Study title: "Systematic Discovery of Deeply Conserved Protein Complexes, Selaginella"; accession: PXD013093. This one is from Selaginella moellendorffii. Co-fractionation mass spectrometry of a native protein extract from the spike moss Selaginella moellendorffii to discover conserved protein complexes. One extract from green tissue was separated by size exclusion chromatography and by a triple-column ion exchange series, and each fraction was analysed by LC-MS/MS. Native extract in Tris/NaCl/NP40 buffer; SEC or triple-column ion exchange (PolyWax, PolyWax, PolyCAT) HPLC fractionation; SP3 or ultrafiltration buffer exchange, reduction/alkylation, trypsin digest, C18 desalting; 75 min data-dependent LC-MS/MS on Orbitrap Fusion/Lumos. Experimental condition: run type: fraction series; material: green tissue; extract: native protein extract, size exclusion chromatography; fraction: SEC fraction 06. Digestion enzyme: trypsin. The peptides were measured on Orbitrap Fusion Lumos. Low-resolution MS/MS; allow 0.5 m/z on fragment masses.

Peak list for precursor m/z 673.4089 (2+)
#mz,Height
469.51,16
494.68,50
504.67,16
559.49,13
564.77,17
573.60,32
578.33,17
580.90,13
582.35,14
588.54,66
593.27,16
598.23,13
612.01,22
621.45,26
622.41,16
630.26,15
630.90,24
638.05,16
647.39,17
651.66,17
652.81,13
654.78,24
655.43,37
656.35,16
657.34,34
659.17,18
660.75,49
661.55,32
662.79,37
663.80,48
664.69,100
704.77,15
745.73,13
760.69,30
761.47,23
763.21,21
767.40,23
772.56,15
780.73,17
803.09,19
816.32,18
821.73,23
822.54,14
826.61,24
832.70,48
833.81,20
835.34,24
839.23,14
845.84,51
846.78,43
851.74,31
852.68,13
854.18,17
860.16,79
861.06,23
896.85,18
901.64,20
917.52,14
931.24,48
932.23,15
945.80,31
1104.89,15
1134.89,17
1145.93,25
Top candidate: TVSLISYLPKPK - 90%
Formula: C64H108N14O17; Error: +1.2 ppm; Intensity explained: 17%; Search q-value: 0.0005; Order not shown by the fragments: T1-V2, S3-L4, Y7-L8, P9-K12
Peak identities: {"664.69": "precursor-H2O^2", "832.70": "y7", "573.60": "y10^2", "945.80": "y8", "1145.93": "y10", "833.81": "y7 13C", "469.51": "y4", "745.73": "y6"}